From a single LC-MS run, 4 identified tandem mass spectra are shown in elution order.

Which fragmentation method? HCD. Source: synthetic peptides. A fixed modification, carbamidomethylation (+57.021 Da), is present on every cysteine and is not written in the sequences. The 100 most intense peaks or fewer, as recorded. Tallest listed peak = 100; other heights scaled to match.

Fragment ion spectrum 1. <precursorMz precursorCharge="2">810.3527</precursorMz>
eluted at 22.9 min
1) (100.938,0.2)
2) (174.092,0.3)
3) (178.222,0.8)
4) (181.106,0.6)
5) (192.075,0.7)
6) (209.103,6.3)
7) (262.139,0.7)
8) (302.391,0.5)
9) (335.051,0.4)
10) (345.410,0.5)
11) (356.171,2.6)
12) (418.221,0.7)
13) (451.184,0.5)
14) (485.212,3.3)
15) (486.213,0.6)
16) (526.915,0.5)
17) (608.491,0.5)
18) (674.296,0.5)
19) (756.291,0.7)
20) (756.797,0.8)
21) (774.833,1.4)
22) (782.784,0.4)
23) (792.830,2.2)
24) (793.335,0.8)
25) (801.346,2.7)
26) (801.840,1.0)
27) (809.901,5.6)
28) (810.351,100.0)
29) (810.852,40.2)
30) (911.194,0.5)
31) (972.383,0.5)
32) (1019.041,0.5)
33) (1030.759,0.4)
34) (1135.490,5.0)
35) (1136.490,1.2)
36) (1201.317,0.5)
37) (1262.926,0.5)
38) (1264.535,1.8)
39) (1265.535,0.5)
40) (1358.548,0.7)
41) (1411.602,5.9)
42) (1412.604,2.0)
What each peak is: 262.14 = y2, 1135.49 = y10, 1264.54 = y11, 1411.60 = y12, 774.83 = y13++, 209.10 = b2, 356.17 = b3, 485.21 = b4, 972.38 = b8, 181.11 = a2, 801.35 = precursor-H2O++, 810.35 = precursor++, 486.21 = b4 isotope, 810.85 = precursor++ isotope, 1136.49 = y10 isotope, 1265.54 = y11 isotope, 1412.60 = y12 isotope
Top hit: AHFEPTCETEGVDK
Confidence in the match: 0.90
Next best: none in contention
Elemental formula: C68H102N18O26S

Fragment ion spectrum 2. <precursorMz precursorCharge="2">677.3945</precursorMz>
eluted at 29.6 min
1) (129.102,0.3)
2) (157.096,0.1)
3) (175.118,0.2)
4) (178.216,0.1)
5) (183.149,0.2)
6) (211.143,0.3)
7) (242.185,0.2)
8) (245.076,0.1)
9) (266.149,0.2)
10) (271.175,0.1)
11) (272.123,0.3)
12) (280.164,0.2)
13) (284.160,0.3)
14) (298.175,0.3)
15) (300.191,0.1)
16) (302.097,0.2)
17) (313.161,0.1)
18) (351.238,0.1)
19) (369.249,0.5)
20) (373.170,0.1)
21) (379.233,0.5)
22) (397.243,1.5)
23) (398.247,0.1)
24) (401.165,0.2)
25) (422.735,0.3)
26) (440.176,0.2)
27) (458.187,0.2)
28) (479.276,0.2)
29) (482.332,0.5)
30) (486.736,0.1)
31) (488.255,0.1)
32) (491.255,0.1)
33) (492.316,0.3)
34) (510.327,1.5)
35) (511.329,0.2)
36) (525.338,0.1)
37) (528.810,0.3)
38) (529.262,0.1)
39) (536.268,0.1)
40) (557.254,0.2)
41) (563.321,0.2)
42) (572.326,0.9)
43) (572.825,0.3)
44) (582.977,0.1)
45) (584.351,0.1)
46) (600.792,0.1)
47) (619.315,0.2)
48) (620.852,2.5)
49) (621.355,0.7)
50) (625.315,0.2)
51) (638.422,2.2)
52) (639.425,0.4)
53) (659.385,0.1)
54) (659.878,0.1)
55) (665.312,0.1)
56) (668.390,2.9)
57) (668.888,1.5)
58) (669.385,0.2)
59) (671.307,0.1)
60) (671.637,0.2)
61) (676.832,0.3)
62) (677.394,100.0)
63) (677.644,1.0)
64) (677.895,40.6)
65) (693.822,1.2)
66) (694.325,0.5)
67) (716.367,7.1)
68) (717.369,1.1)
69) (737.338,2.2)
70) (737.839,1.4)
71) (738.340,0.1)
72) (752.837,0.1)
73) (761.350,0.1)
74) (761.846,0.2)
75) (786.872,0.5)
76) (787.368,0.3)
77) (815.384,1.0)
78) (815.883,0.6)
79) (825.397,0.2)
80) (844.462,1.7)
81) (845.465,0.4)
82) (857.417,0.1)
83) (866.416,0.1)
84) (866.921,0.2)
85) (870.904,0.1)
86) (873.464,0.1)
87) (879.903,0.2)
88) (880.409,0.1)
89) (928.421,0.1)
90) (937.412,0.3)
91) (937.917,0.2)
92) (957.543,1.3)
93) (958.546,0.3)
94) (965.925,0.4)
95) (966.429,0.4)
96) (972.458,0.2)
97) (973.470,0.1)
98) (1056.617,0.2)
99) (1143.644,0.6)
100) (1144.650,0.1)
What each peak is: 175.12 = y1, 491.26 = y5, 619.32 = y7, 716.37 = y8, 844.46 = y9, 422.74 = y9++, 957.54 = y10, 479.28 = y10++, 1056.62 = y11, 528.81 = y11++, 1143.64 = y12, 572.33 = y12++, 620.85 = y13++, 211.14 = b2, 298.18 = b3, 397.24 = b4, 510.33 = b5, 638.42 = b6, 563.32 = y12-H2O++, 280.16 = b3-H2O, 379.23 = b4-H2O, 492.32 = b5-H2O, 183.15 = a2, 369.25 = a4, 482.33 = a5, 668.39 = precursor-H2O++, 677.39 = precursor++, 242.19 = internal LK, 266.15 = internal PSV-H2O, 284.16 = internal PSV, 300.19 = internal SVL, 525.34 = internal PSVLK, 398.25 = b4 isotope, 511.33 = b5 isotope, 572.83 = y12++ isotope, 621.36 = y13++ isotope, 639.43 = b6 isotope, 668.89 = precursor-H2O++ isotope, 669.39 = precursor-H2O++ 2nd isotope, 677.90 = precursor++ isotope, 717.37 = y8 isotope, 845.47 = y9 isotope, 958.55 = y10 isotope, 1144.65 = y12 isotope
Top hit: LPSVLKPGASAASR
Confidence in the match: 0.99
Next best: none in contention
Elemental formula: C59H104N18O18

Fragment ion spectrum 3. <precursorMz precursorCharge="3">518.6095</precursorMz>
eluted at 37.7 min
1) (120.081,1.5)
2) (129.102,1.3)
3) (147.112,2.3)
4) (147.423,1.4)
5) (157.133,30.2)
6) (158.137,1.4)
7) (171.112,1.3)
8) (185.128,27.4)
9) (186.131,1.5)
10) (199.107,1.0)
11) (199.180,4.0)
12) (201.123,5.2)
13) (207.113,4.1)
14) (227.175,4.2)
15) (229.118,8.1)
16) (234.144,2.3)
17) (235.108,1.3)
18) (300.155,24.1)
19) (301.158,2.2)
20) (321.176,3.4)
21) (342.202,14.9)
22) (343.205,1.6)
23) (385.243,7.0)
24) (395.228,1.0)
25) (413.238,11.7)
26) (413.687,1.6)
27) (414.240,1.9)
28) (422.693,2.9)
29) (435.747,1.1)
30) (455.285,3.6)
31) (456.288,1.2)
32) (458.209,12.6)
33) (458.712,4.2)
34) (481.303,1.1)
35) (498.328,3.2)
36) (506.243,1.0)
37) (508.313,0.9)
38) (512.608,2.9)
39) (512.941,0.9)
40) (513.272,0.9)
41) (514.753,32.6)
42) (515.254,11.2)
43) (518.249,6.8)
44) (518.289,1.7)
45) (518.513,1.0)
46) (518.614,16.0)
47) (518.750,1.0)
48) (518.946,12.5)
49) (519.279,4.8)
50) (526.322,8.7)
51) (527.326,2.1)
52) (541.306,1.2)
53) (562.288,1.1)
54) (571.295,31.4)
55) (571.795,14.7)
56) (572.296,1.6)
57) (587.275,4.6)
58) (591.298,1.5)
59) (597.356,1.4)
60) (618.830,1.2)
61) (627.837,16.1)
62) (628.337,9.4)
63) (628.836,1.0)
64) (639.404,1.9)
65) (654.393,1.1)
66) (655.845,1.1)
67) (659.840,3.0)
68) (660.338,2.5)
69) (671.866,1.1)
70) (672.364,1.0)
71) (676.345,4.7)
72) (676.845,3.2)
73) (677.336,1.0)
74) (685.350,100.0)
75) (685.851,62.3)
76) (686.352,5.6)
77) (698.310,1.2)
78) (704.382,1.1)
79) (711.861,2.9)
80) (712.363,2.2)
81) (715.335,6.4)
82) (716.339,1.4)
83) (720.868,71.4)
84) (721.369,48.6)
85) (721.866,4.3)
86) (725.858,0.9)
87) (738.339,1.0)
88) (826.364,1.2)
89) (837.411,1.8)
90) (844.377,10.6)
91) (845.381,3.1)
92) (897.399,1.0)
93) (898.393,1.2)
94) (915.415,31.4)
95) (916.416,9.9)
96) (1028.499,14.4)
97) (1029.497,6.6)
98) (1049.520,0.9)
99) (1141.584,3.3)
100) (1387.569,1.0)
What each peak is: 147.11 = y1, 234.14 = y2, 321.18 = y3, 587.28 = y5, 715.34 = y6, 844.38 = y7, 422.69 = y7++, 915.42 = y8, 458.21 = y8++, 1028.50 = y9, 514.75 = y9++, 1141.58 = y10, 571.30 = y10++, 627.84 = y11++, 685.35 = y12++, 720.87 = y13++, 185.13 = b2, 300.16 = b3, 413.24 = b4, 526.32 = b5, 639.40 = b6, 129.10 = y1-H2O, 698.31 = y6-NH3, 826.36 = y7-H2O, 413.69 = y7-H2O++, 897.40 = y8-H2O, 898.39 = y8-NH3, 506.24 = y9-NH3++, 562.29 = y10-H2O++, 618.83 = y11-H2O++, 676.35 = y12-H2O++, 711.86 = y13-H2O++, 395.23 = b4-H2O, 508.31 = b5-H2O, 157.13 = a2, 385.24 = a4, 498.33 = a5, 512.61 = precursor-H2O+++, 199.18 = internal LL-CO, 201.12 = internal DL-CO, 227.18 = internal LL, 229.12 = internal DL, 342.20 = internal DLL, 455.29 = internal DLLI, 158.14 = a2 isotope, 186.13 = b2 isotope, 301.16 = b3 isotope, 343.21 = internal DLL isotope, 414.24 = b4 isotope, 456.29 = internal DLLI isotope, 458.71 = y8++ isotope, 512.94 = precursor-H2O+++ isotope, 513.27 = precursor-H2O+++ 2nd isotope, 515.25 = y9++ isotope, 527.33 = b5 isotope, 571.80 = y10++ isotope, 572.30 = y10++ 2nd isotope, 628.34 = y11++ isotope, 628.84 = y11++ 2nd isotope, 676.85 = y12-H2O++ isotope, 685.85 = y12++ isotope, 686.35 = y12++ 2nd isotope, 712.36 = y13-H2O++ isotope, 716.34 = y6 isotope, 721.37 = y13++ isotope, 721.87 = y13++ 2nd isotope, 845.38 = y7 isotope, 916.42 = y8 isotope, 1029.50 = y9 isotope
Top hit: LADLLIAEQEHSSK
Confidence in the match: 0.99
Next best: none in contention
Elemental formula: C67H112N18O24

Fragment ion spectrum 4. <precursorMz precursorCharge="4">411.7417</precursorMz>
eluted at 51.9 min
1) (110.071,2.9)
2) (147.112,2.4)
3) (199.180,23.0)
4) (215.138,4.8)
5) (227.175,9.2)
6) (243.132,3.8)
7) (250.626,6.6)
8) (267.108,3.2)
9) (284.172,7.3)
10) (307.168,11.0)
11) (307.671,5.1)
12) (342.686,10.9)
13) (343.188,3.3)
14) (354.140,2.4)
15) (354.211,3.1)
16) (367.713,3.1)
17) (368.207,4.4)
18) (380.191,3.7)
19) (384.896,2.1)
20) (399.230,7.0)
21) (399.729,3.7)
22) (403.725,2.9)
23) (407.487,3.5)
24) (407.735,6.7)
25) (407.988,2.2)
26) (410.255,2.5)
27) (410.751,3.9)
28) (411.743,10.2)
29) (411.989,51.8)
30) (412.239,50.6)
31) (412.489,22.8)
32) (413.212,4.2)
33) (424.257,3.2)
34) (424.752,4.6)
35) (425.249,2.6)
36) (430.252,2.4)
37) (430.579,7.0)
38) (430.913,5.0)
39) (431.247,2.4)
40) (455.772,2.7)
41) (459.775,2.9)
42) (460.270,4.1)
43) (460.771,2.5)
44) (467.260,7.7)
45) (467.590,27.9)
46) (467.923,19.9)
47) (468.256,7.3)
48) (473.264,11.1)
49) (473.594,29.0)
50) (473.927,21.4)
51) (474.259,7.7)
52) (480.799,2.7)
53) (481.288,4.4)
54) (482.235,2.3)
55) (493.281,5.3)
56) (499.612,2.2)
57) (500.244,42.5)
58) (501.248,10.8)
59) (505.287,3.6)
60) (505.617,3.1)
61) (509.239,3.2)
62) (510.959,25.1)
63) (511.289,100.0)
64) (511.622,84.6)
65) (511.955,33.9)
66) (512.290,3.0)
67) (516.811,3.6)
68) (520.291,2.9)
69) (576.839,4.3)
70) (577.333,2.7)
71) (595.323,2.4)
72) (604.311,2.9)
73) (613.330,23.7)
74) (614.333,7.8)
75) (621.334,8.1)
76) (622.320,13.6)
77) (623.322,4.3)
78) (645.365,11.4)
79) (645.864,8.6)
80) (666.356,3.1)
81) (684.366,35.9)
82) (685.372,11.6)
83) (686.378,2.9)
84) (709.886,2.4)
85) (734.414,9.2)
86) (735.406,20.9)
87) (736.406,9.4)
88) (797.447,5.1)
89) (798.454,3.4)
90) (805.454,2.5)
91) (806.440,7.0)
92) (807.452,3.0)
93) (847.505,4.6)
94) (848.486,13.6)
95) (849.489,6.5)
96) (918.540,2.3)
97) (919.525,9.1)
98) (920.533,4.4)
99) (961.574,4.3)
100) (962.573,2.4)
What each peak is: 147.11 = y1, 284.17 = y2, 500.24 = y4, 250.63 = y4++, 613.33 = y5, 307.17 = y5++, 684.37 = y6, 342.69 = y6++, 797.45 = y7, 399.23 = y7++, 455.77 = y8++, 430.25 = y11+++, 473.26 = y12+++, 510.96 = y13+++, 227.18 = b2, 493.28 = b4, 734.41 = b6, 367.71 = b6++, 847.51 = b7, 424.26 = b7++, 480.80 = b8++, 482.24 = y4-H2O, 595.32 = y5-H2O, 666.36 = y6-H2O, 511.29 = y9-NH3++, 199.18 = a2, 407.49 = precursor-NH3++++, 411.74 = precursor++++, 215.14 = internal LE-CO, 243.13 = internal LE, 267.11 = internal EH, 354.14 = internal SEH, 380.19 = internal LEH, 110.07 = Imm-H, 307.67 = y5++ isotope, 343.19 = y6++ isotope, 399.73 = y7++ isotope, 407.74 = precursor-NH3++++ isotope, 407.99 = precursor-NH3++++ 2nd isotope, 501.25 = y4 isotope, 614.33 = y5 isotope, 685.37 = y6 isotope, 686.38 = y6 2nd isotope, 798.45 = y7 isotope
Top hit: ILEHIQILALSEHK
Confidence in the match: 0.99
Next best: none in contention
Elemental formula: C75H126N20O21